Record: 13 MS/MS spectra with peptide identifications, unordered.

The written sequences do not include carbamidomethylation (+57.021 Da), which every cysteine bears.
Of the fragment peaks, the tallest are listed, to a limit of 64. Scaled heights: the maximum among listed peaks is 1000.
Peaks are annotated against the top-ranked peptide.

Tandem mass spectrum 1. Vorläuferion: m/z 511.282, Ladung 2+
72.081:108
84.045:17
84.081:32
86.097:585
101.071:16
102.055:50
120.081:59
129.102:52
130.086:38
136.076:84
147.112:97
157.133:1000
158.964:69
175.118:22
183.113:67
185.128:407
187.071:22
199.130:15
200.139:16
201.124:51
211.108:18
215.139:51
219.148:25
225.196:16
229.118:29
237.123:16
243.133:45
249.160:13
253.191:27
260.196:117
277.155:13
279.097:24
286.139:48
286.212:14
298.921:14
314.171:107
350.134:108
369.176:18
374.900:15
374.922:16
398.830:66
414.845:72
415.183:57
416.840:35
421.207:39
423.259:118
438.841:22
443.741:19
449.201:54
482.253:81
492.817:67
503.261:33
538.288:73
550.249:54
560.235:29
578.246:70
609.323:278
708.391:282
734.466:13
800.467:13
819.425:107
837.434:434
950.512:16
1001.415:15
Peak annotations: 72.081 -> imm. V | 84.045 -> imm. E-H2O | 84.081 -> imm. K-NH3 | 86.097 -> imm. L/I | 102.055 -> imm. E | 129.102 -> y1-H2O | 130.086 -> y1-NH3 | 136.076 -> imm. Y | 147.112 -> y1 | 157.133 -> a2 | 185.128 -> b2 | 187.071 -> internal-AD | 201.124 -> internal-EV-CO | 211.108 -> internal-EV-H2O | 215.139 -> internal-LE-CO | 229.118 -> internal-EV | 243.133 -> internal-LE | 249.160 -> internal-YI-CO | 260.196 -> y2 | 277.155 -> internal-YI | 279.097 -> internal-DY | 286.139 -> internal-VAD | 314.171 -> b3 | 350.134 -> internal-ADY | 415.183 -> internal-EVAD | 423.259 -> y3 | 449.201 -> internal-VADY | 538.288 -> y4 | 609.323 -> y5 | 708.391 -> y6 | 819.425 -> y7-H2O | 837.434 -> y7 | 950.512 -> y8
What it could be:
1. ALEVADYIK (99%)
Modified residues: none | Calculated mass: 1020.5492 Da | Explained intensity: 81% | Cleavages seen: 8 of 8 | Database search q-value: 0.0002 | Protein's organism: Nitrososphaera viennensis | Stretches of unproven order: none

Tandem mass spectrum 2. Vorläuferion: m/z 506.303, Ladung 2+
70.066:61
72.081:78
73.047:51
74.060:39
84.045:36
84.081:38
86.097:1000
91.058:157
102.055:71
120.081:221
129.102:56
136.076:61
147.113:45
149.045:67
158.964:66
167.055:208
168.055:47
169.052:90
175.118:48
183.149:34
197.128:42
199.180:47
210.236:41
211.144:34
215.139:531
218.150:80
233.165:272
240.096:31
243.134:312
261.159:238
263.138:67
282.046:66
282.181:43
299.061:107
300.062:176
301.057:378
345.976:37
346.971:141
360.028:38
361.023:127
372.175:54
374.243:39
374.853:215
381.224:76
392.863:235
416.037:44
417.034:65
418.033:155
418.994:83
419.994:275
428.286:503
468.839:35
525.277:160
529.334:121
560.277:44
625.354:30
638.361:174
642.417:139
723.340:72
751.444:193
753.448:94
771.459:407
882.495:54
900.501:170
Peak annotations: 70.066 -> imm. P | 84.081 -> imm. K-NH3 | 86.097 -> imm. L/I | 120.081 -> imm. F | 129.102 -> y1-H2O | 147.113 -> y1 | 233.165 -> a2 | 261.159 -> b2 | 374.243 -> b3 | 381.224 -> y3 | 525.277 -> y5 | 638.361 -> y6 | 751.444 -> y7
What it could be:
1. FLLLGSPHK (99%)
Modified residues: none | Calculated mass: 1010.5913 Da | Explained intensity: 30% | Cleavages seen: 5 of 8 | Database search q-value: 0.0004 | Protein's organism: Nitrososphaera viennensis | Stretches of unproven order: F1-L2, G5-S6, P7-H8

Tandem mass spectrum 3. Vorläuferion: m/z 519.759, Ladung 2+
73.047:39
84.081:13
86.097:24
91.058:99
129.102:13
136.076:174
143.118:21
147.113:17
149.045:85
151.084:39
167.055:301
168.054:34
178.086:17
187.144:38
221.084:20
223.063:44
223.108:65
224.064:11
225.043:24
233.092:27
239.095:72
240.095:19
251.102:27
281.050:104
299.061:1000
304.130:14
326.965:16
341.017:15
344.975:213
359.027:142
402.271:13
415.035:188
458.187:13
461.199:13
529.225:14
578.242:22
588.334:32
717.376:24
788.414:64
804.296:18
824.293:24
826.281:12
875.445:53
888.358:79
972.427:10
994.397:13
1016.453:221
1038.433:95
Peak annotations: 84.081 -> imm. K-NH3 | 86.097 -> imm. L/I | 129.102 -> y1-H2O | 136.076 -> imm. Y | 147.113 -> y1 | 223.108 -> a2 | 233.092 -> b2-H2O | 251.102 -> b2 | 304.130 -> b3-H2O | 402.271 -> y4 | 588.334 -> y6 | 717.376 -> y7 | 788.414 -> y8 | 875.445 -> y9
What it could be:
1. YSAEADAAIK (90%)
Modified residues: none | Calculated mass: 1037.5029 Da | Explained intensity: 15% | Cleavages seen: 6 of 9 | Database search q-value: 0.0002 | Protein's organism: Nitrososphaera viennensis | Stretches of unproven order: A5-D6, A7-I9

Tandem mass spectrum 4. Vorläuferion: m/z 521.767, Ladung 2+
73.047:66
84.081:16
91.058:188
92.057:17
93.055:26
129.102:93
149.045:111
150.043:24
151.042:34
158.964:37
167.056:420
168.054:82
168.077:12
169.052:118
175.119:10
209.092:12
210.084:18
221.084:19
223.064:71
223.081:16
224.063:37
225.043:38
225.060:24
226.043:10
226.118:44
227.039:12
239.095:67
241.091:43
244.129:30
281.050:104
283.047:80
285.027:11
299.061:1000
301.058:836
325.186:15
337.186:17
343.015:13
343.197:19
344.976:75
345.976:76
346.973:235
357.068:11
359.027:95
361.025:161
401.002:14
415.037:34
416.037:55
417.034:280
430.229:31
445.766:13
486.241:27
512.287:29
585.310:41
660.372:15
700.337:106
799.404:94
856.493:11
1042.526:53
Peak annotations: 84.081 -> imm. K-NH3 | 175.119 -> y1 | 226.118 -> b2-H2O | 244.129 -> b2 | 325.186 -> b3-H2O | 343.197 -> b3 | 486.241 -> y4 | 585.310 -> y5 | 700.337 -> y6 | 799.404 -> y7 | 1042.526 -> parent
What it could be:
1. DKVDVSSHR (90%)
Modified residues: none | Calculated mass: 1041.5203 Da | Explained intensity: 9% | Cleavages seen: 5 of 8 | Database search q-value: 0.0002 | Protein's organism: Nitrososphaera viennensis | Stretches of unproven order: D1-K2, S6-H8

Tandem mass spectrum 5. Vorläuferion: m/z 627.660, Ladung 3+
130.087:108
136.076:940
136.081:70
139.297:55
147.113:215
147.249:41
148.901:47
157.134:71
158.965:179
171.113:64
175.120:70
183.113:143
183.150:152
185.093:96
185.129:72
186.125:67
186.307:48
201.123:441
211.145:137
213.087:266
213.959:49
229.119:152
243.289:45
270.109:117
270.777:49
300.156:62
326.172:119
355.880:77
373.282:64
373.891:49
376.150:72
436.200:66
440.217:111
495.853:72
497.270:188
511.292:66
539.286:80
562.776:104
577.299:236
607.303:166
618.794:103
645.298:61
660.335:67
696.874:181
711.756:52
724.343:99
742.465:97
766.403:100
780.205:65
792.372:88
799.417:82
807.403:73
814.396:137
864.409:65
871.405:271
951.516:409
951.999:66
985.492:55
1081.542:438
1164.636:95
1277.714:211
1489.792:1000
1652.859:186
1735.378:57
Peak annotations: 130.087 -> y1-NH3 | 136.076 -> imm. Y | 147.113 -> y1 | 185.093 -> internal-PD-CO | 186.125 -> internal-GK | 201.123 -> a2 | 213.087 -> internal-PD | 229.119 -> b2 | 326.172 -> internal-PDI | 373.282 -> y3 | 376.150 -> internal-YPD | 440.217 -> internal-PDIN | 497.270 -> y13+++ | 539.286 -> internal-PDINV | 696.874 -> y12++ | 766.403 -> y6 | 951.516 -> y8 | 1164.636 -> y10 | 1277.714 -> y11 | 1489.792 -> y13 | 1652.859 -> y14
What it could be:
1. EVYPDINVGKYDDLLK (99%)
Modified residues: none | Calculated mass: 1879.9567 Da | Explained intensity: 55% | Cleavages seen: 9 of 15 | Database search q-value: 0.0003 | Protein's organism: Nitrososphaera viennensis | Stretches of unproven order: E1-V2, N7-V8, G9-K10, Y11-D13

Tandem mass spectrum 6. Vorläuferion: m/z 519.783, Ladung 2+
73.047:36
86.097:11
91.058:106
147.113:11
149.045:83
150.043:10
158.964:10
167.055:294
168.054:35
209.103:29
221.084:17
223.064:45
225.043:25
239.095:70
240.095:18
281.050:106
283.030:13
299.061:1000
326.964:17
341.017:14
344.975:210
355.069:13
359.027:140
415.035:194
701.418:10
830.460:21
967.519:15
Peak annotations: 86.097 -> imm. L/I | 147.113 -> y1 | 209.103 -> b2 | 701.418 -> y6 | 830.460 -> y7 | 967.519 -> y8
What it could be:
1. AHEIAQELK (90%)
Modified residues: none | Calculated mass: 1037.5506 Da | Explained intensity: 4% | Cleavages seen: 4 of 8 | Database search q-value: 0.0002 | Protein's organism: Nitrososphaera viennensis | Stretches of unproven order: I4-L8

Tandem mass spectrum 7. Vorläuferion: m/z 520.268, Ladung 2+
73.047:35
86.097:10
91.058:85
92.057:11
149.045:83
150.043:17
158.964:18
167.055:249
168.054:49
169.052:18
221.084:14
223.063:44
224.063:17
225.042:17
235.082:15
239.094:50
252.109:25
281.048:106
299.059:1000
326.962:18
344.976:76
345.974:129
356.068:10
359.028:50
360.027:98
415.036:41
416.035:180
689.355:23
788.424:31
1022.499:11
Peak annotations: 86.097 -> imm. L/I | 235.082 -> b2-NH3 | 252.109 -> b2 | 689.355 -> y6 | 788.424 -> y7
What it could be:
1. NHVQDALSR (90%)
Modified residues: none | Calculated mass: 1038.5207 Da | Explained intensity: 4% | Cleavages seen: 2 of 8 | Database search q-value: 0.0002 | Protein's organism: Nitrososphaera viennensis | Stretches of unproven order: N1-H2, Q4-R9

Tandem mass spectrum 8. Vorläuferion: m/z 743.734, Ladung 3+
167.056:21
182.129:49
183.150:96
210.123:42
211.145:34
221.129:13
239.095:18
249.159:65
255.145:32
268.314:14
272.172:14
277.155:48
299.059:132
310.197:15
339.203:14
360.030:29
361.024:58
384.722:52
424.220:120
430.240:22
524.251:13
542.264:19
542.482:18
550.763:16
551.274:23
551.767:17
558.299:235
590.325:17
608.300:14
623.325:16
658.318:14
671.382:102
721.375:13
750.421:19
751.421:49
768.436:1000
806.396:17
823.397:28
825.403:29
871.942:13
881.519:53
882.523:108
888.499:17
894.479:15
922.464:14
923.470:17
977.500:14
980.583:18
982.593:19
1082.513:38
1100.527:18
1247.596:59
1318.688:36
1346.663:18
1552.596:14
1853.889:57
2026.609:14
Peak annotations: 384.722 -> b7++ | 750.421 -> b7-H2O | 751.421 -> b7-NH3 | 768.436 -> b7 | 881.519 -> b8 | 894.479 -> y17++ | 923.470 -> y8 | 980.583 -> b9
What it could be:
1. RGDINVLLVGDPGTAKSEM[+15.9949]LK (90%)
Modified residues: oxidation on M19 | Calculated mass: 2228.1835 Da | Explained intensity: 40% | Cleavages seen: 5 of 20 | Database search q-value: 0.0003 | Protein's organism: Nitrososphaera viennensis | Stretches of unproven order: R1-I4, N5-L7, G10-G13, T14-K21

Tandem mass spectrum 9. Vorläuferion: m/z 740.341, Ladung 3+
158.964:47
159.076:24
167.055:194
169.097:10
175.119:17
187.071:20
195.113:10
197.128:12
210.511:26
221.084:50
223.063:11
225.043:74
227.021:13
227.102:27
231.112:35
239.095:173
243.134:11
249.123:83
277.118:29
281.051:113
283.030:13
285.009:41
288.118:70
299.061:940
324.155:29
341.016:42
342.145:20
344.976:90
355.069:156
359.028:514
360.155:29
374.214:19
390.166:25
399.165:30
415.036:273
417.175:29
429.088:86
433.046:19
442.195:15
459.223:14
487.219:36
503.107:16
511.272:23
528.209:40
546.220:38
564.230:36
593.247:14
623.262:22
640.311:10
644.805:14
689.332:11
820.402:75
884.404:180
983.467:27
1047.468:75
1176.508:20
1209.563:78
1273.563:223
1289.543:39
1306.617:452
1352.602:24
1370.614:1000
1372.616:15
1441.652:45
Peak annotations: 175.119 -> y1 | 249.123 -> a2 | 277.118 -> b2 | 288.118 -> internal-TGE | 324.155 -> internal-PPE | 360.155 -> b3-H2O | 374.214 -> y3 | 390.166 -> internal-PEY | 417.175 -> b4-H2O | 487.219 -> internal-PPEY | 511.272 -> y4 | 546.220 -> b5-H2O | 564.230 -> b5 | 640.311 -> y5 | 820.402 -> y7-CH4SO | 884.404 -> y7 | 983.467 -> y8-CH4SO | 1047.468 -> y8 | 1176.508 -> y9 | 1209.563 -> y10-CH4SO | 1273.563 -> y10 | 1306.617 -> y11-CH4SO | 1352.602 -> y11-H2O | 1370.614 -> y11 | 1441.652 -> y12
What it could be:
1. EFTGEITAPPEYPM[+15.9949]EHAQR (99%)
Modified residues: oxidation on M14 | Calculated mass: 2218.0001 Da | Explained intensity: 45% | Cleavages seen: 12 of 18 | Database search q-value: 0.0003 | Protein's organism: Nitrososphaera viennensis | Stretches of unproven order: E1-F2, T3-E5, I6-T7, P13-M14, A17-Q18

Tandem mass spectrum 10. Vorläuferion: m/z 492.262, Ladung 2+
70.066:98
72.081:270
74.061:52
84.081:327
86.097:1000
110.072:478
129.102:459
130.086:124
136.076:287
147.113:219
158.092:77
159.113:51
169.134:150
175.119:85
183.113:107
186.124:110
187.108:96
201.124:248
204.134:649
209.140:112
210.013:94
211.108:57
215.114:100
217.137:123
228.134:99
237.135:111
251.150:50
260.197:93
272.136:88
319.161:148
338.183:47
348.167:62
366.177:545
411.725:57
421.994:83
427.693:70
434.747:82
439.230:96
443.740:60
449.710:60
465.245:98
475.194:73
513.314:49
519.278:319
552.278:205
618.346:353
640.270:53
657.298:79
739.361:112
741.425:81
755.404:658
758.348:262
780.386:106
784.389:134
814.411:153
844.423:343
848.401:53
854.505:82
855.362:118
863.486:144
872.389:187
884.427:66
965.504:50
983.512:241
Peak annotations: 72.081 -> imm. V | 84.081 -> imm. K-NH3 | 86.097 -> imm. L/I | 110.072 -> imm. H | 129.102 -> y1-H2O | 130.086 -> y1-NH3 | 147.113 -> y1 | 186.124 -> y2-H2O | 187.108 -> y2-NH3 | 201.124 -> a2 | 204.134 -> y2 | 209.140 -> internal-HV-CO | 211.108 -> b2-H2O | 237.135 -> internal-HV | 251.150 -> internal-LH | 319.161 -> y3 | 338.183 -> a3 | 348.167 -> b3-H2O | 366.177 -> b3 | 434.747 -> y8++ | 465.245 -> b4 | 519.278 -> y5 | 552.278 -> b5 | 618.346 -> y6 | 755.404 -> y7 | 780.386 -> b7 | 983.512 -> parent
What it could be:
1. DLHVSIDGK (99%)
Modified residues: none | Calculated mass: 982.5084 Da | Explained intensity: 64% | Cleavages seen: 8 of 8 | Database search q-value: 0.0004 | Protein's organism: Nitrososphaera viennensis | Stretches of unproven order: none

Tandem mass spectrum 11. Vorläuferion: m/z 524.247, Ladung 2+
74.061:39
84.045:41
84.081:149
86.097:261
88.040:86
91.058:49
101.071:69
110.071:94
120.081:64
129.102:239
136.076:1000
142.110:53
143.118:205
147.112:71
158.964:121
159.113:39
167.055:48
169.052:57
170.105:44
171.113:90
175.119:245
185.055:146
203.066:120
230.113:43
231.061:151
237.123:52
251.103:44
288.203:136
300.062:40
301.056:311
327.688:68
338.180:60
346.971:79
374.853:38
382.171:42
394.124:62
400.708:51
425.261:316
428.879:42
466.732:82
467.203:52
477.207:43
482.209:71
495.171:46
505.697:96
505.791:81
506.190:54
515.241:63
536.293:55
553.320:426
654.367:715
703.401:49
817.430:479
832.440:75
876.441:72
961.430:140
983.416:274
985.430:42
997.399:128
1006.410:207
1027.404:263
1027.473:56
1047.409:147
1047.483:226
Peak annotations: 74.061 -> imm. T | 84.045 -> imm. Q-NH3 | 86.097 -> imm. L/I | 88.040 -> a1 | 101.071 -> imm. Q | 110.071 -> imm. H | 136.076 -> imm. Y | 175.119 -> y1 | 203.066 -> a2 | 230.113 -> internal-TQ | 231.061 -> b2 | 288.203 -> y2 | 327.688 -> y5++ | 394.124 -> b3 | 400.708 -> y6-NH3++ | 425.261 -> y3 | 466.732 -> y7++ | 495.171 -> b4 | 515.241 -> parent-H2O++ | 536.293 -> y4-NH3 | 553.320 -> y4 | 654.367 -> y5 | 817.430 -> y6 | 1047.483 -> parent
What it could be:
1. DDYTQHLR (99%)
Modified residues: none | Calculated mass: 1046.4781 Da | Explained intensity: 55% | Cleavages seen: 7 of 7 | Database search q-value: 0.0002 | Protein's organism: Nitrososphaera viennensis | Stretches of unproven order: none

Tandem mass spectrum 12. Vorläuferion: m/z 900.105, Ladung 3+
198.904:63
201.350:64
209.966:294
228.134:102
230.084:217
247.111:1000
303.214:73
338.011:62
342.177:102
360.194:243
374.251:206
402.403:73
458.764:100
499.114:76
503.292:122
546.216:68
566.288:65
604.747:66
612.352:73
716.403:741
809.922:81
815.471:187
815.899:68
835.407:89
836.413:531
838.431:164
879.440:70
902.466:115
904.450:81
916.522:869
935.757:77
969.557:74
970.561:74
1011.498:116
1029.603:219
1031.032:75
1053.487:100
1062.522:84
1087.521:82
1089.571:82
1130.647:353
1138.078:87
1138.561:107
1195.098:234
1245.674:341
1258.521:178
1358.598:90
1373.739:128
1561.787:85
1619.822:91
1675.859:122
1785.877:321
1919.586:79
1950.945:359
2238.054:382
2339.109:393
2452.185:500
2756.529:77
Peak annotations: 247.111 -> b2 | 303.214 -> y2 | 360.194 -> b3 | 374.251 -> y3 | 458.764 -> y8++ | 503.292 -> y4 | 716.403 -> y6 | 809.922 -> y15++ | 815.471 -> y7 | 838.431 -> y16++ | 902.466 -> y17++ | 916.522 -> y8 | 1011.498 -> y19++ | 1029.603 -> y9 | 1130.647 -> y10 | 1245.674 -> y11 | 1373.739 -> y12 | 1675.859 -> y16 | 1950.945 -> y18 | 2238.054 -> y21 | 2339.109 -> y22 | 2452.185 -> y23
What it could be:
1. VM[+15.9949]ITDTAM[+15.9949]QGGSTQDTITVNVEAKR (99%)
Modified residues: oxidation on M2 and oxidation on M8 | Calculated mass: 2697.2949 Da | Explained intensity: 62% | Cleavages seen: 18 of 24 | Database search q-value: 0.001 | Protein's organism: Nitrososphaera viennensis | Stretches of unproven order: V1-M2, D5-T6, G11-T13, N20-V21, K24-R25

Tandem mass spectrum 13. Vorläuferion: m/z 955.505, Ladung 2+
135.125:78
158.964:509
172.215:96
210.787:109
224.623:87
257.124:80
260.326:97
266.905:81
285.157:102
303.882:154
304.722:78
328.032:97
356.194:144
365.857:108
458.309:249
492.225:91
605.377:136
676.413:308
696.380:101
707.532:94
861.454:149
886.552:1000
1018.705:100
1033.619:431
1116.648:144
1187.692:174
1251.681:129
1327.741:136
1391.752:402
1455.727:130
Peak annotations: 257.124 -> internal-AQG | 285.157 -> internal-QGV | 356.194 -> b4 | 458.309 -> y4 | 605.377 -> y5 | 676.413 -> y6 | 886.552 -> y8 | 1033.619 -> y9 | 1187.692 -> y11-CH4SO | 1251.681 -> y11 | 1391.752 -> y13-CH4SO
What it could be:
1. VAQGVGM[+15.9949]AM[+15.9949]FPIAFGIIR (90%)
Modified residues: oxidation on M7 and oxidation on M9 | Calculated mass: 1908.9954 Da | Explained intensity: 56% | Cleavages seen: 7 of 17 | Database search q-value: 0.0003 | Protein's organism: Nitrososphaera viennensis | Stretches of unproven order: V1-G4, V5-M7, A8-M9, P11-I12, G15-R18

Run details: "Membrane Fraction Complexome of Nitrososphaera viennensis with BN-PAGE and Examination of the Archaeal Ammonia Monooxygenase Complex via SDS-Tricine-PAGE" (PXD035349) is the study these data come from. Material from Nitrososphaera viennensis EN76 was analysed. The digest was prepared with trypsin. Instrument used: Q Exactive HF. Fragments with a clear isotope pattern were recalculated as singly charged ions.